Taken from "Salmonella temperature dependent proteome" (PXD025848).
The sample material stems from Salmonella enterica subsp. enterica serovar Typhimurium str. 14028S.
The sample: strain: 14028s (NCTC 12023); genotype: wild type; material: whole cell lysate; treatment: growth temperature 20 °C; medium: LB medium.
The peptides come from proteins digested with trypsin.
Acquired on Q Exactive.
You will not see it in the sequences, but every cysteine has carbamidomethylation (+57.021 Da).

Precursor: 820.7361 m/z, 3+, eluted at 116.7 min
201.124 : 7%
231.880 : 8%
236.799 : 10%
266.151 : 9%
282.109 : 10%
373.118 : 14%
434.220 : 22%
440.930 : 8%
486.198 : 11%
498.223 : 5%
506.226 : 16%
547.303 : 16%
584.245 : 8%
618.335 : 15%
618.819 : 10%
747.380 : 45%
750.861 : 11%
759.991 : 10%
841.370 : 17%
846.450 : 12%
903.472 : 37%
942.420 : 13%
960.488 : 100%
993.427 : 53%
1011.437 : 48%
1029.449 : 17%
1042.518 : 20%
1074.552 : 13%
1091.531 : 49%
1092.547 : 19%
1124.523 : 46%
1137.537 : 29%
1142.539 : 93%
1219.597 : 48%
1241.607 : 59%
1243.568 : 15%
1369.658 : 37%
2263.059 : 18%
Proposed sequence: (-17.03)-QREEESVTSLVQMGGVEAIGMAR, very strong
Theoretical neutral mass: 2459.1785 Da
Precursor error: +3.3 ppm
Backbone bonds with an ion: 14 of 22
Observed mass: 2459.186 Da
Order taken from the database: Q1-V7, M21-R23
Fragment annotation: 434.220: y4, 547.303: y5 +I, 618.335: y6 +A, 747.380: y7 +E, 846.450: y8 +V, 903.472: y9 +G, 960.488: y10 +G, 1091.531: y11 +M, 1219.597: y12 +Q, 841.370: b7, 942.420: b8 +T, 1029.449: b9 +S, 1142.539: b10 +L, 1241.607: b11 +V, 1369.658: b12 +Q, 750.861: b13++ +M, 1042.518: b20++, 1011.437: b9-H2O, 506.226: b9-H2O++, 1124.523: b10-H2O, 201.124: internal-VT